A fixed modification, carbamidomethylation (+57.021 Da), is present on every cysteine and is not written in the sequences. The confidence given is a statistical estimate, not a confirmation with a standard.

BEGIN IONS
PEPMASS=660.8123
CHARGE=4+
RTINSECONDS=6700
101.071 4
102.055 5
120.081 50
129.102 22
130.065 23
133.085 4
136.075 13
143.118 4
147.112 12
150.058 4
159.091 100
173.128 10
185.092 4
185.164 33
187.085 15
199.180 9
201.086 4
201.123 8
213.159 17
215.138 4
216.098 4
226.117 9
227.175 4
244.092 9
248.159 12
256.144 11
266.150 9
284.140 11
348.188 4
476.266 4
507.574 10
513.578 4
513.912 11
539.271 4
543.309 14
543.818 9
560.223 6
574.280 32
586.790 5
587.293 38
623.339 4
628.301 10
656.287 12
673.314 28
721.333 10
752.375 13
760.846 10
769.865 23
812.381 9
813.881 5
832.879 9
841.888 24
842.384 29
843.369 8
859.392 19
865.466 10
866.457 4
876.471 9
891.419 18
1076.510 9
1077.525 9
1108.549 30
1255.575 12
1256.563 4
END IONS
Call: DKSDNLWVGSPWSIENHTPENSK (very strong, 99%)
Modifications: none
Theoretical neutral mass: 2639.2252 Da
Intensity explained: 53%
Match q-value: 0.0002
Identified fragments: E immonium 102.055, y1-H2O+ 129.102, y1+ 147.112, W immonium 159.091, int. SI-CO 173.128, int. SP 185.092, int. SI 201.123, int. EN-CO 216.098, b2-H2O+ 226.117, int. EN 244.092, int. PW-CO 256.144, int. PW 284.140, y3+ 348.188, y13+++ 513.578, b5+ 560.223, y5+ 574.280, y11++ 628.301, b6-NH3+ 656.287, b6+ 673.314, y12++ 721.333, y13-H2O++ 760.846, y13++ 769.865, y7+ 812.381, y15-H2O++ 832.879, y15++ 841.888, b7-NH3+ 842.384, b7+ 859.392, y16++ 891.419, y11+ 1255.575

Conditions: Protease used: trypsin. The instrument was Q Exactive HF, and the fragmentation method was HCD.